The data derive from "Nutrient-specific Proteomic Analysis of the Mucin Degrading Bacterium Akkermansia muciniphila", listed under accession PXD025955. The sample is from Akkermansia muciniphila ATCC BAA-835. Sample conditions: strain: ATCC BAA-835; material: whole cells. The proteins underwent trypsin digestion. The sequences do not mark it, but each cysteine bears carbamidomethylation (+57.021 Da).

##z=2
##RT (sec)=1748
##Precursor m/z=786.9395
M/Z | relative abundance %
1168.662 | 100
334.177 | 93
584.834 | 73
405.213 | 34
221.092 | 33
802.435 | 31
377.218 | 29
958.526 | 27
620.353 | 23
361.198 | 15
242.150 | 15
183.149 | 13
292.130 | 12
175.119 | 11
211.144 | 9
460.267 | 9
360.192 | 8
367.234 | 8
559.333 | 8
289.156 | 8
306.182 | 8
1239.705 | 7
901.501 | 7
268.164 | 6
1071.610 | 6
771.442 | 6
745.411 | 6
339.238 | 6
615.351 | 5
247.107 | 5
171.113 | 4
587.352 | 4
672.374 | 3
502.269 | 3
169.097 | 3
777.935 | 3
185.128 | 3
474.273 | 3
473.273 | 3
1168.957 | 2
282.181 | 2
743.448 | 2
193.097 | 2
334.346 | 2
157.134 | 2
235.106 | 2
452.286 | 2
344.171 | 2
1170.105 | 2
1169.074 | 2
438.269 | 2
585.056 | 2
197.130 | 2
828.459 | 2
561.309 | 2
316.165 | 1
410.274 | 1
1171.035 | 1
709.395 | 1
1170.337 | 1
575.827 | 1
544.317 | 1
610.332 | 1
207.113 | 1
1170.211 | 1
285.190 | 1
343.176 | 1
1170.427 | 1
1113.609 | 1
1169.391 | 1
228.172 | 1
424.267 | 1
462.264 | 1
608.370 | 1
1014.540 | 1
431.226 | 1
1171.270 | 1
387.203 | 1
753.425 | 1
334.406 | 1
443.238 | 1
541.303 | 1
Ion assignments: 175.12 y1+ +R; 361.20 y2+ +W; 460.27 y3+ +V; 559.33 y4+ +V; 745.41 y5+ +W; 802.44 y6+ +G; 901.50 y7+ +V; 958.53 y8+ +G; 1071.61 y9+ +L; 1168.66 y10+ +P; 584.83 y10++; 1239.71 y11+ +A; 620.35 y11++; 221.09 b2+ +YG; 334.18 b3+ +L; 405.21 b4+ +A; 502.27 b5+ +P; 615.35 b6+ +L; 672.37 b7+ +G; 771.44 b8+ +V; 828.46 b9+ +G; 1014.54 b10+ +W; 1113.61 b11+ +V; 344.17 y2-NH3+; 443.24 y3-NH3+; 316.17 b3-H2O+; 387.20 b4-H2O+; 753.43 b8-H2O+; 193.10 a2+; 306.18 a3+; 377.22 a4+; 474.27 a5+; 587.35 a6+; 743.45 a8+; 777.94 p-H2O++; 157.13 int(LA-CO); 169.10 int(AP); 171.11 int(GL); 183.15 int(PL-CO); 185.13 int(LA); 211.14 int(PL); 242.15 int(GLA); 268.16 int(PLG); 282.18 int(LAP); 343.18 int(VGW); 367.23 int(PLGV); 610.33 int(PLGVGW)
Top candidate: YGLAPLGVGWVVWR
Assignment confidence: confident, 99%
Elemental formula: C78H113N19O16 | Theoretical neutral mass: 1571.8613 Da | Precursor error: +2.0 ppm | Share of listed intensity explained: 89% | Bond coverage: 12 of 13 | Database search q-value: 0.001 | Source protein: Glutamate decarboxylase (Amuc_0372, B2UN99) | Protein's organism: Akkermansia muciniphila